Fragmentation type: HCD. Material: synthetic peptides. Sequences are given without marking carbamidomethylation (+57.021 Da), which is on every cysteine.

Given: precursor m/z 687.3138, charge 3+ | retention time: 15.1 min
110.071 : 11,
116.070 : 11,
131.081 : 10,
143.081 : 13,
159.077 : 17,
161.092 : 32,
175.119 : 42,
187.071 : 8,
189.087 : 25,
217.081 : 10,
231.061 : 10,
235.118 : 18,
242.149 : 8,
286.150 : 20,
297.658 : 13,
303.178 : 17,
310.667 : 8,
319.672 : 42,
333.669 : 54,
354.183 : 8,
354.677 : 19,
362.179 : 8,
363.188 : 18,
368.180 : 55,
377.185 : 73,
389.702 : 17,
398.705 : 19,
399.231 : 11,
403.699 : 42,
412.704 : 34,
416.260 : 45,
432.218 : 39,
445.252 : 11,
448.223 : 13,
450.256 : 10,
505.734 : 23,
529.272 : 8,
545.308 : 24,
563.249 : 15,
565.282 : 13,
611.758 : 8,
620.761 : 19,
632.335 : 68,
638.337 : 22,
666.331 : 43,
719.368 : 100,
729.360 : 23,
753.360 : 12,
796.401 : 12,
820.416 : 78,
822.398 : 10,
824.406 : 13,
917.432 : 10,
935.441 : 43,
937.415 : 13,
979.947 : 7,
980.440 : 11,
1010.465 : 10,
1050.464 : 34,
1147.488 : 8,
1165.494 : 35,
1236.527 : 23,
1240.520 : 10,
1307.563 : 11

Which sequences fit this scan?
TSSRPHSAADDDTSSELQR 0.99

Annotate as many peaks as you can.
Imm-H (110.071), int. SA-CO (131.081), int. AA (143.081), int. SA (159.077), a2 (161.092), y1 (175.119), int. AD (187.071), b2 (189.087), int. DT (217.081), int. DD (231.061), int. PH (235.118), int. LQ (242.149), y2-NH3 (286.150), y2 (303.178), b6(2+) (333.669), b7-H2O(2+) (368.180), b7(2+) (377.185), y3-NH3 (399.231), b8-H2O(2+) (403.699), b8(2+) (412.704), y3 (416.260), b4 (432.218), b9(2+) (448.223), b10(2+) (505.734), b5 (529.272), y4 (545.308), b11(2+) (563.249), b12-H2O(2+) (611.758), b12(2+) (620.761), y5 (632.335), a6 (638.337), b6 (666.331), y6 (719.368), b7 (753.360), a8 (796.401), y7 (820.416), b8 (824.406), y8-H2O (917.432), y8 (935.441), y18(2+) (979.947), y18(2+) iso1 (980.440), b10 (1010.465), y9 (1050.464), y10-H2O (1147.488), y10 (1165.494), y11 (1236.527), b12 (1240.520), y12 (1307.563)

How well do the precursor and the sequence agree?
Referenced to the computed m/z of 687.3140, the error is -0.3 ppm.

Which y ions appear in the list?
y1, y2, y3, y4, y5, y6, y7, y8, y9, y10, y11, y12 and y18.